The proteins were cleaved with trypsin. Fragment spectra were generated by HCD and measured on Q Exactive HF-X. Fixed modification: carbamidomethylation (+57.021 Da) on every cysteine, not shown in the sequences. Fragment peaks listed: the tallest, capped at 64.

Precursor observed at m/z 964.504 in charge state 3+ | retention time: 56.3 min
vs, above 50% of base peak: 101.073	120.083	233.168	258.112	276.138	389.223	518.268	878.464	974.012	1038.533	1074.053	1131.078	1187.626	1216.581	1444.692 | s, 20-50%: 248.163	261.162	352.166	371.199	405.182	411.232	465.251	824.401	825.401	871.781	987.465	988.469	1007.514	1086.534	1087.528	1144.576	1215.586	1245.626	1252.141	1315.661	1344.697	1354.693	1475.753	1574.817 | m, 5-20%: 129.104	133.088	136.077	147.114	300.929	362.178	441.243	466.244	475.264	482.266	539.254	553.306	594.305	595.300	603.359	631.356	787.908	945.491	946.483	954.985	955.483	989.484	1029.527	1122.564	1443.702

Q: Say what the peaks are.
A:
y1 +K	147.114
y2 +T	248.163
y3 +Y	411.232
y4 +A	482.266
y5 +A	553.306
y8 +PEV	878.464
y9 +E	1007.514
y10 +H	1144.576
y11 +T	1245.626
y12 +V	1344.697
y13 +M	1475.753
y14 +V	1574.817
y14 2+	787.908
y17 2+ +TTI	945.491
y18 2+ +G	974.012
y19 2+ +E	1038.533
y20 2+ +A	1074.053
y21 2+ +N	1131.078
y22 2+ +L	1187.626
y23 2+ +E	1252.141
b2 +IF	261.162
b3 +Q	389.223
b4 +E	518.268
b5 +L	631.356
y1-H2O	129.104
y19-H2O 2+	1029.527
y21-NH3 2+	1122.564
b10-NH3	1086.534
a2	233.168
a5	603.359
int. QE	258.112
int. FQ	276.138
int. QEL	371.199
int. FQE	405.182
imm. Q	101.073
imm. F	120.083
imm. Y	136.077
b10-NH3 iso1	1087.528

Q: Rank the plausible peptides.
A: IFQELNAEGTTIVMVTHEPEVAAYTK (prob. 99%)
Probable second peptide in the scan: GNPTIEVEVYTESGAFGR, 2+, precursor 963.48. Ions: y6 594.305, y8 824.401, y9 987.465, y11 1215.586, y13 1443.702